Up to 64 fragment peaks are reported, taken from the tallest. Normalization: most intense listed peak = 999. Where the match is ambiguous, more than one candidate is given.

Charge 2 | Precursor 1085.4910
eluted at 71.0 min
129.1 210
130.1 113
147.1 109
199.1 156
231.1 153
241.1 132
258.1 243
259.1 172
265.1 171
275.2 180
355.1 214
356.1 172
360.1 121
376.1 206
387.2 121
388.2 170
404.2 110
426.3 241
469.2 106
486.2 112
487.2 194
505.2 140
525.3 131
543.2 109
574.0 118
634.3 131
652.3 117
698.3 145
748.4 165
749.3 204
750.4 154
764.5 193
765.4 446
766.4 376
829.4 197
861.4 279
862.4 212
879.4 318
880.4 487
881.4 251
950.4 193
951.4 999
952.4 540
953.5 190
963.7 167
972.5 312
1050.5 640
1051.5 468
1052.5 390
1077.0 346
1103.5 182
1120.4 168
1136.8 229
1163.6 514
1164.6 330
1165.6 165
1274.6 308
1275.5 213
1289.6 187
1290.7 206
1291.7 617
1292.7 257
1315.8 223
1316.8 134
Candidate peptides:
- EYTEENIQLVADGCCNLQK (confidence 0.99)
Molecular formula: C90H144N24O34S2 | Backbone bonds with an ion: 9 of 18 | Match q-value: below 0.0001 | Protein's organism: Mus musculus
Annotation:
147.1,y1
388.2,y3
765.4,y7
880.4,y8
951.4,y9
1050.5,y10
1163.6,y11
1291.7,y12
652.3,b5
879.4,b7
1290.7,b11
129.1,y1-H2O
505.2,b4-H2O
634.3,b5-H2O
749.3,b6-NH3
861.4,b7-H2O
1103.5,b9-NH3
265.1,a2
275.2,b2-H2O or y2
748.4,b6-H2O or y7-NH3
881.4,y8 isotope
952.4,y9 isotope
1051.5,y10 isotope
1164.6,y11 isotope
1292.7,y12 isotope

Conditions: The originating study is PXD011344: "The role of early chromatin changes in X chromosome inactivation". Species of origin: Mus musculus. Sample details: strain: TX1072 female embryonic stem cell line or derived clone; material: embryonic stem cell nuclear extract; extract: anti-FLAG immunoprecipitation, on-bead digest. Enzymatic digestion was performed using trypsin. The fragmentation method was HCD, and the measurements were made on Orbitrap Fusion. Fragment tolerance: 0.5 m/z.